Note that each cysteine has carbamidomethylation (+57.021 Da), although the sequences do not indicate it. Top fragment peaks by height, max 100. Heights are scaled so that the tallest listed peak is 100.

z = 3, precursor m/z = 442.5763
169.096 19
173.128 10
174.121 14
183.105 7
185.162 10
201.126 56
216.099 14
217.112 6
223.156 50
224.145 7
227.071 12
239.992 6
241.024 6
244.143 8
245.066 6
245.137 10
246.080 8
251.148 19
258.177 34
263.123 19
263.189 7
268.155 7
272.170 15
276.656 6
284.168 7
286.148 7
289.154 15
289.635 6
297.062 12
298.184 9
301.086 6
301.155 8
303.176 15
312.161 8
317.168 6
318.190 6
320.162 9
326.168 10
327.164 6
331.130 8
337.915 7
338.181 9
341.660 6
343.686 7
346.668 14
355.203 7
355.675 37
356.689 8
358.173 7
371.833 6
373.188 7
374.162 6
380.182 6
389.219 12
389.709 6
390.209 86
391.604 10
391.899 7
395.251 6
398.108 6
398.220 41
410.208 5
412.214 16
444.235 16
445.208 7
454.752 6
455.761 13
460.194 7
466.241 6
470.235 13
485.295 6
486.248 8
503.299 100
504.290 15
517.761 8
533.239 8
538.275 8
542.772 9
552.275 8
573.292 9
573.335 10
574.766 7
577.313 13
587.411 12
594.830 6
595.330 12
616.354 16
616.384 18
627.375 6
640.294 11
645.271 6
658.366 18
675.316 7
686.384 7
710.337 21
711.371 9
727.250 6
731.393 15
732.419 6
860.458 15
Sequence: HISKEDILSQR
ID confidence: very high, 99%
Mods: none
Calculated monoisotopic mass: 1324.7099 Da
Precursor error: -2.1 ppm
Share of listed intensity explained: 37%
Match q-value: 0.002
Observed mass: 1324.707 Da
Residues the ladder does not order: Q10-R11
Fragment ions:
- 223.156: a2
- 251.148: b2
- 286.148: y2-NH3
- 289.154: b5-H2O 2+
- 303.176: y2
- 338.181: b3
- 346.668: b6-H2O 2+
- 355.675: b6 2+
- 373.188: y3-NH3
- 390.209: y3
- 412.214: b7 2+
- 503.299: y4
- 577.313: b5-H2O
- 594.830: y10 2+
- 595.330: b5
- 616.384: y5
- 710.337: b6
- 731.393: y6
- 860.458: y7

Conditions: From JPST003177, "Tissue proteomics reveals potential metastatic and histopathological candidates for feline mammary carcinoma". Cleaved with trypsin.